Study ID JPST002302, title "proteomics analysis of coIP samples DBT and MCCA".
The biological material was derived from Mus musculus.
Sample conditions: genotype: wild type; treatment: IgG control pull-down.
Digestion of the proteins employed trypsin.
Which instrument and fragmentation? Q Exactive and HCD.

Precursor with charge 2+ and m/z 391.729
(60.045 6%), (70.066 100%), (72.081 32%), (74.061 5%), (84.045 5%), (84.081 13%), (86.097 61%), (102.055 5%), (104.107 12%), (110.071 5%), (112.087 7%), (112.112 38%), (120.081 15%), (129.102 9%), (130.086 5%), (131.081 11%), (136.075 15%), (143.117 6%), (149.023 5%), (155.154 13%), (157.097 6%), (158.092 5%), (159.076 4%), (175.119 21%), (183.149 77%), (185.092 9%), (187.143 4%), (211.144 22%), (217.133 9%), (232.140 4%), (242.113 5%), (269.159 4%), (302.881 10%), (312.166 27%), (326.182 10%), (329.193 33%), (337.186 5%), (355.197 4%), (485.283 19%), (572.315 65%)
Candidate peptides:
  [Delta:H(2)C(2)]-LASGVPGR: good
Mods: an acetaldehyde adduct on the N-terminus
Theoretical neutral mass: 781.4446 Da
Share of listed intensity explained: 78%
Cleavages seen: 6 of 7
Protein: Immunoglobulin kappa variable 4-63 (Igkv4-63, A0A0G2JFU6)
Protein positions: 75-82
Species: Mus musculus
Neutral mass: 781.443 Da
Residues the ladder does not order: L1-A2
Matched peaks: imm. S at 60.045, imm. P at 70.066, imm. V at 72.081, imm. L/I at 86.097, imm. R-NH3 at 112.087, a1 at 112.112, int(GV-CO) at 129.102, int(AS-CO) at 131.081, int(GV) at 157.097, y1-NH3 at 158.092, int(AS) at 159.076, y1 at 175.119, a2 at 183.149, b2 at 211.144, y2 at 232.140, y3-NH3 at 312.166, y3 at 329.193, b4-H2O at 337.186, b4 at 355.197, y5 at 485.283, y6 at 572.315